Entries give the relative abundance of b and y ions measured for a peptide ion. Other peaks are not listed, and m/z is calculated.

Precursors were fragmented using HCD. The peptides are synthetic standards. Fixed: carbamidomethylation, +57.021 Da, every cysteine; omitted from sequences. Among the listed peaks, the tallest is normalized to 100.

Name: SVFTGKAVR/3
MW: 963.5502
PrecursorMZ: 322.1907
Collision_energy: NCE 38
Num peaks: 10
175.119 100 y1
187.108 6 b2
237.163 4 y4²⁺
265.674 12 y5²⁺
274.187 13 y2
316.198 15 y6²⁺
345.224 57 y3
473.319 17 y4
530.341 66 y5
631.389 39 y6

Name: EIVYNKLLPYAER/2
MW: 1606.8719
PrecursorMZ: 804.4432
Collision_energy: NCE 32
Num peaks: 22
175.119 23 y1
243.134 48 b2
304.162 2 y2
342.202 31 b3
375.199 7 y3
495.293 3 y8²⁺
505.266 7 b4
538.262 7 y4
552.314 2 y9²⁺
619.309 2 b5
633.846 16 y10²⁺
635.315 100 y5
683.380 17 y11²⁺
739.922 3 y12²⁺
748.399 71 y6
860.488 15 b7
861.483 84 y7
973.572 10 b8
989.578 37 y8
1103.621 44 y9
1266.684 34 y10
1365.753 12 y11

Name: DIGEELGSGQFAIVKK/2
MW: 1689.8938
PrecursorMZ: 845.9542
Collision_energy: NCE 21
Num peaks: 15
147.113 28 y1
229.118 15 b2
275.208 33 y2
374.276 40 y3
487.360 17 y4
544.225 42 b5
638.867 22 y12²⁺
657.309 39 b6
731.899 92 y14²⁺
788.441 39 y15²⁺
977.578 22 y9
1034.599 100 y10
1147.683 35 y11
1204.548 22 b12
1317.632 24 b13

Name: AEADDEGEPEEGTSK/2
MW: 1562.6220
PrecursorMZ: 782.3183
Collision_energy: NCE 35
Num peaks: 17
147.113 2 y1
201.087 51 b2
234.145 5 y2
272.124 7 b3
335.193 5 y3
387.151 5 b4
392.214 18 y4
502.178 7 b5
521.257 14 y5
650.299 3 y6
747.352 100 y7
876.395 5 y8
933.416 37 y9
1062.459 10 y10
1177.485 12 y11
1292.512 11 y12
1363.550 10 y13

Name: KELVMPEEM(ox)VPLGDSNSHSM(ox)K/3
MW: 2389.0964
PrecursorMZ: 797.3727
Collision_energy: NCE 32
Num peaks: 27
147.113 11 y1
258.145 12 b2
294.148 7 y2
371.229 10 b3
381.180 6 y3
470.297 23 b4
478.742 5 b8²⁺
489.701 10 y9²⁺
518.239 5 y4
546.243 4 y10²⁺
552.259 9 b9²⁺
594.769 48 y11²⁺
601.338 61 b5
605.271 6 y5
719.314 5 y6
806.346 16 y7
827.433 15 b7
895.390 20 y16²⁺
921.373 8 y8
956.476 39 b8
960.910 5 y17²⁺
978.395 57 y9
1091.479 20 y10
1103.511 42 b9
1188.531 100 y11
1202.580 27 b10
1287.600 5 y12

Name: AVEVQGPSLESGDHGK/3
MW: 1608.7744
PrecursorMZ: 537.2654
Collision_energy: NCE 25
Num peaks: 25
147.113 1 y1
171.113 36 b2
204.134 2 y2
300.155 19 b3
341.193 3 y3
365.162 1 y7²⁺
399.224 5 b4
456.220 1 y4
513.242 4 y5
513.746 12 y10²⁺
527.282 1 b5
542.257 54 y11²⁺
584.304 2 b6
600.274 11 y6
606.286 38 y12²⁺
655.820 43 y13²⁺
720.342 100 y14²⁺
729.316 13 y7
768.389 1 b8
769.876 2 y15²⁺
842.400 4 y8
929.432 3 y9
1026.485 8 y10
1083.506 20 y11
1211.565 2 y12